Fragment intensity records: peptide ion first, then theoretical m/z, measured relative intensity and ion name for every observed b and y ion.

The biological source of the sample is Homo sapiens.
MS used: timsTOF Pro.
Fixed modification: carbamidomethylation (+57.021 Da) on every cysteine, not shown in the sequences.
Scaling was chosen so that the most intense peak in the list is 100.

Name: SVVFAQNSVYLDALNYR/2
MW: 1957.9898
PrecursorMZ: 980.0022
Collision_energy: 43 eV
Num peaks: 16
286.18 51 b(3)
338.18 100 y(2)
433.24 69 b(4)
452.23 59 y(3)
632.34 71 b(6)
636.35 77 y(5)
746.38 74 b(7)
751.37 80 y(6)
833.42 39 b(8)
864.46 60 y(7)
1027.52 17 y(8)
1095.55 47 b(10)
1126.59 46 y(9)
1213.62 38 y(10)
1327.66 8 y(11)
1455.72 24 y(12)

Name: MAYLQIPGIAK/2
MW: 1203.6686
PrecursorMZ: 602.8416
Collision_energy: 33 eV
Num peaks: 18
203.08 3 b(2)
218.15 4 y(2)
331.23 2 y(3)
366.15 15 b(3)
388.26 4 y(4)
479.23 4 b(4)
485.31 100 y(5)
598.39 36 y(6)
607.29 4 b(5)
720.37 2 b(6)
726.45 11 y(7)
817.43 1 b(7)
839.53 32 y(8)
874.45 1 b(8)
987.53 1 b(9)
1002.60 8 y(9)
1058.57 1 b(10)
1073.64 7 y(10)

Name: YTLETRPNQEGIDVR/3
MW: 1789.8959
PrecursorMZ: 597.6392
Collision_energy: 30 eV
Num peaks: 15
274.19 54 y(2)
389.21 37 y(3)
514.26 38 y(9)++
559.32 47 y(5)
592.31 46 y(10)++
642.84 66 y(11)++
688.36 33 y(6)
707.36 83 y(12)++
763.90 100 y(13)++
764.39 46 b(6)
814.42 66 y(14)++
816.42 55 y(7)
930.46 29 y(8)
1027.52 35 y(9)
1627.84 5 y(14)

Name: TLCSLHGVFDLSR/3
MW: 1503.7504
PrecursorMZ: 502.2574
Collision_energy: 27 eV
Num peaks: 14
375.17 28 b(3)
375.24 23 y(3)
385.19 17 b(7)++
465.74 31 y(8)++
490.26 35 y(4)
637.33 57 y(5)
645.82 100 y(11)++
702.36 17 y(12)++
736.40 13 y(6)
769.37 16 b(7)
793.42 31 y(7)
868.43 13 b(8)
930.48 28 y(8)
1130.60 21 y(10)

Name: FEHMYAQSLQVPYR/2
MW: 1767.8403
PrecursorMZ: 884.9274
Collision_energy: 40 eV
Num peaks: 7
414.18 100 b(3)
435.24 69 y(3)
708.28 64 b(5)
862.48 56 y(7)
1061.57 48 y(9)
1224.64 45 y(10)
1355.68 73 y(11)

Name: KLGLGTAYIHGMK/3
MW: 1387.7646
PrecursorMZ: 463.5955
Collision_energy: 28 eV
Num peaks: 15
335.17 29 y(3)
469.31 78 b(5)
472.23 100 y(4)
556.32 38 b(11)++
570.36 24 b(6)
585.32 87 y(5)
630.84 90 y(12)++
641.40 28 b(7)
748.38 67 y(6)
804.46 40 b(8)
819.42 48 y(7)
917.55 32 b(9)
920.47 33 y(8)
977.49 33 y(9)
1111.63 30 b(11)

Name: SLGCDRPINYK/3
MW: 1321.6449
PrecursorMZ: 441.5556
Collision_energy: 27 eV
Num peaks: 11
258.14 52 b(3)
424.22 52 y(3)
533.26 93 y(8)++
561.77 100 y(9)++
618.31 90 y(10)++
634.36 51 y(5)
786.36 41 b(7)
790.46 53 y(6)
905.48 49 y(7)
1013.48 51 b(9)
1122.54 36 y(9)

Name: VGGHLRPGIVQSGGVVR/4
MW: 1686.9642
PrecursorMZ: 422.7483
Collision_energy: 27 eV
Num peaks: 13
373.26 61 y(3)
430.28 92 y(4)
444.26 81 b(9)++
464.26 53 b(5)
487.30 57 y(5)
493.80 68 b(10)++
574.33 84 y(6)
620.36 66 b(6)
702.39 52 y(7)
737.93 64 y(14)++
774.44 100 b(8)
801.46 49 y(8)
887.52 18 b(9)

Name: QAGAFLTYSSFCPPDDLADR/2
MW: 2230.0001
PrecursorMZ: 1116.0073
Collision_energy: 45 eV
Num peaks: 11
475.23 49 b(5)
588.31 41 b(6)
801.37 46 y(7)
852.43 50 b(8)
898.43 100 y(8)
939.46 51 b(9)
1026.49 39 b(10)
1058.46 90 y(9)
1205.53 37 y(10)
1292.56 39 y(11)
1333.59 46 b(12)

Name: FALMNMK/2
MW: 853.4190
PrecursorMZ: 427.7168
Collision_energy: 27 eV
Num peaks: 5
278.15 52 y(2)
392.20 88 y(3)
523.24 85 y(4)
636.32 81 y(5)
707.36 100 y(6)

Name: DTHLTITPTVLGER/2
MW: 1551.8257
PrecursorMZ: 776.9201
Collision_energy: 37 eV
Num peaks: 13
354.14 58 b(3)
467.22 58 b(4)
474.27 65 y(4)
568.27 30 b(5)
674.38 46 y(6)
681.36 55 b(6)
771.44 95 y(7)
782.40 27 b(7)
872.48 38 y(8)
985.57 42 y(9)
1086.62 100 y(10)
1199.70 48 y(11)
1378.72 21 b(13)

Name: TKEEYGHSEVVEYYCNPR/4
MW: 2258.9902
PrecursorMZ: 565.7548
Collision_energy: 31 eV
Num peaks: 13
359.19 53 b(3)
386.21 67 y(3)
466.71 37 b(8)++
531.23 100 b(9)++
546.25 87 y(4)
580.76 19 b(10)++
630.30 73 b(11)++
709.31 30 y(5)
872.37 42 y(6)
932.41 48 b(8)
1001.41 47 y(7)
1061.45 20 b(9)
1160.52 40 b(10)

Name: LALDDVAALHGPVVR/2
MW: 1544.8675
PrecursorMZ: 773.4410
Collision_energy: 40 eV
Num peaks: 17
413.24 40 b(4)
470.31 26 y(4)
527.33 41 y(5)
528.27 32 b(5)
627.33 65 b(6)
664.39 40 y(6)
698.37 37 b(7)
769.41 67 b(8)
777.47 100 y(7)
848.51 59 y(8)
882.49 35 b(9)
919.55 47 y(9)
1018.62 36 y(10)
1019.55 37 b(10)
1133.64 38 y(11)
1248.67 5 y(12)
1361.75 37 y(13)

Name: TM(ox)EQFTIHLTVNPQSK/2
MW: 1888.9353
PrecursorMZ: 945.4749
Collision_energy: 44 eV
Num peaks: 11
378.13 47 b(3)
459.26 100 y(4)
573.30 77 y(5)
653.26 60 b(5)
773.42 50 y(7)
886.50 15 y(8)
1004.45 66 b(8)
1023.56 65 y(9)
1117.53 30 b(9)
1136.64 55 y(10)
1317.65 27 b(11)